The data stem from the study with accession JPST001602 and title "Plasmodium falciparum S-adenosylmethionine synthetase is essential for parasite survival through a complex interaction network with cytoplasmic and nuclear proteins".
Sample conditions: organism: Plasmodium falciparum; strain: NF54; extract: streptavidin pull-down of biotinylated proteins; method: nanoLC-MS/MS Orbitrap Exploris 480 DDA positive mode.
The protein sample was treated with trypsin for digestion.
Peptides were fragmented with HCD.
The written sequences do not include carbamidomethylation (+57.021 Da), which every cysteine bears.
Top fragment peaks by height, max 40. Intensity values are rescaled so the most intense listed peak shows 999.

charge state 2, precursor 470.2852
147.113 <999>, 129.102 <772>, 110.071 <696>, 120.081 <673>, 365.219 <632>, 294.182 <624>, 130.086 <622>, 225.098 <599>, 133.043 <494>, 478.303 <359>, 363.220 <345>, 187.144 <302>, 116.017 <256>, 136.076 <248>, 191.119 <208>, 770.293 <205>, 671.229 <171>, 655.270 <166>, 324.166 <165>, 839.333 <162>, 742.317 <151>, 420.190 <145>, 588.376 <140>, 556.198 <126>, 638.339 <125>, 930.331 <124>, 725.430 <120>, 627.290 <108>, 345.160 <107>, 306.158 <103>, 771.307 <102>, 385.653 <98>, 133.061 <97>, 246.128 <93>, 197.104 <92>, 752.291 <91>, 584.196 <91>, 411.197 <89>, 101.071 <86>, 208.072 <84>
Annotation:
imm. Q: 101.071
imm. H: 110.071
y1-H2O: 129.102
y1-NH3: 130.086
y1: 147.113
a2: 187.144
y6²⁺: 363.220
y5: 588.376
y6: 725.430
First choice: TLHSLLQK
Assignment confidence: 90%
Modifications: none
Monoisotopic mass: 938.5549 Da
Error: +1.0 ppm
Bonds covered: 3 of 7
Neutral mass: 938.556 Da
Order not fixed by the main ion series: T1-L2, S4-Q7
Apparently also in the isolation window: VSHSEDDCLAFK (3+, m/z 469.88): y2 294.182, b3 324.166, y3 365.219, b4 411.197, y4 478.303, b6 655.270, b7 770.293, b8 930.331